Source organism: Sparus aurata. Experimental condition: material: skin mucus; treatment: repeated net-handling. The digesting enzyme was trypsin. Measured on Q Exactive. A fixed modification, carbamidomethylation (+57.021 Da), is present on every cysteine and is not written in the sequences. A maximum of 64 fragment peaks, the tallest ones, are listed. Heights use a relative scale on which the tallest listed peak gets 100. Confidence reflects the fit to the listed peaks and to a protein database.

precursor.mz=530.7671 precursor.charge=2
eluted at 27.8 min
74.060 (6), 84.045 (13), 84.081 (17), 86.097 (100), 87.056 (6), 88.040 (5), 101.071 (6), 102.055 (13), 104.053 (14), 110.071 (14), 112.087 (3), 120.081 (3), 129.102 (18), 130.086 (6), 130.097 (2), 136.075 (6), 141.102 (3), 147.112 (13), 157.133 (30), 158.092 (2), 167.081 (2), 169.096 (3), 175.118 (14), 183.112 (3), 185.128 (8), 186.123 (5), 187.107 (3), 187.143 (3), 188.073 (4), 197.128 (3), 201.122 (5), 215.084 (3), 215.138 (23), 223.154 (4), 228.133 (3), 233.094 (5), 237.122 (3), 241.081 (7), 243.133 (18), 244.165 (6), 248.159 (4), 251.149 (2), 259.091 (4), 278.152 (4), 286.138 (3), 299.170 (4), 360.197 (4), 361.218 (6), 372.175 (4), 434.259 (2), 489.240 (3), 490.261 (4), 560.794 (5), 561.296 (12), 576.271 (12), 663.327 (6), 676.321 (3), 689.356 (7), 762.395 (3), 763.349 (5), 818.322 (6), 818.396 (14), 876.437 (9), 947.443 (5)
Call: IEELSEANR [99%]
Mods: none
Mass error: -0.0 ppm
Backbone bonds with an ion: 7 of 8
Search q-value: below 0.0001
Protein: Golgin A4 (GOLGA4, A0A671YR02)
Protein's organism: Sparus aurata
Measured neutral mass: 1059.520 Da
Residues the ladder does not order: A7-N8
Marked peaks: imm E-H2O (84.05) | imm L/I (86.10) | imm N (87.06) | imm E (102.06) | imm R-NH3 (112.09) | y1-NH3 (158.09) | y1 (175.12) | a2 (215.14) | b2 (243.13) | y3 (360.20) | b3 (372.18) | y4 (489.24) | y5 (576.27) | y6 (689.36) | y7 (818.40) | y8 (947.44)